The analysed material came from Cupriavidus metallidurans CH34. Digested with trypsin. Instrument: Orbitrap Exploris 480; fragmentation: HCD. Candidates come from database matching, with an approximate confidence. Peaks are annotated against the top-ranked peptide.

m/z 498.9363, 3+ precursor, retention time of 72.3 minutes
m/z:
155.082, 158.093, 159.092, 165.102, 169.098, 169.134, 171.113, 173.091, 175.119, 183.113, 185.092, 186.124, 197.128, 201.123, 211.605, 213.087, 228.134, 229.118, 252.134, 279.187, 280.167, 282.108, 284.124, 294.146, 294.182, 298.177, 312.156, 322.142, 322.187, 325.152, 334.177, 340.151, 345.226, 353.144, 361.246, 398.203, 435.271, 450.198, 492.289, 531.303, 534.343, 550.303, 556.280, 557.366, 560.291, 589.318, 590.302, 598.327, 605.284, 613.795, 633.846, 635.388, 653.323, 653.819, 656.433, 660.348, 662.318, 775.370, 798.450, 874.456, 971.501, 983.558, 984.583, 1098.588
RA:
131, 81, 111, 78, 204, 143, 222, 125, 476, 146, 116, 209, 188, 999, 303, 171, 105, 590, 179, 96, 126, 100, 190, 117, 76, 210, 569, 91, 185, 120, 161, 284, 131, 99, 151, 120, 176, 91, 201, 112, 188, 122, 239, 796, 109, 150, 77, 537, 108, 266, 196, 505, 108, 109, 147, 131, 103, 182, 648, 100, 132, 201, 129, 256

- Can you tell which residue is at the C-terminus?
  R, arginine.

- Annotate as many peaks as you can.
  - y1+, 175.119
- y2+, 322.187
- y3+, 435.271
- y4+, 534.343
- y5+, 635.388
- y6+, 798.450
- y7+, 983.558
- y7++, 492.289
- y8+, 1098.588
- y9++, 598.327
- y10++, 633.846
- b2+, 229.118
- y1-NH3+, 158.093
- y9-H2O++, 589.318
- a2+, 201.123
- int(APD), 284.124
- int(PDK(cam)), 398.203
- int(PDK(cam)YT), 662.318

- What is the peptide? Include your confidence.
  VEAPDK(cam)YTVIFR
Match confidence: very likely

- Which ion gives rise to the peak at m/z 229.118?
  m/z 229.118 is labelled b2+, which refers to the first 2 residues (VE), charge 1+.

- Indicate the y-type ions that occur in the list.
  y1, y2, y3, y4, y5, y6, y7, y8, y9 and y10.

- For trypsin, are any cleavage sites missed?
  Missed cleavages: none.

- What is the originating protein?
  ABC-type dipeptide/oligopeptide/nickel transport system, substrate binding protein (dppA, Q1LEI6), residues 176 to 187.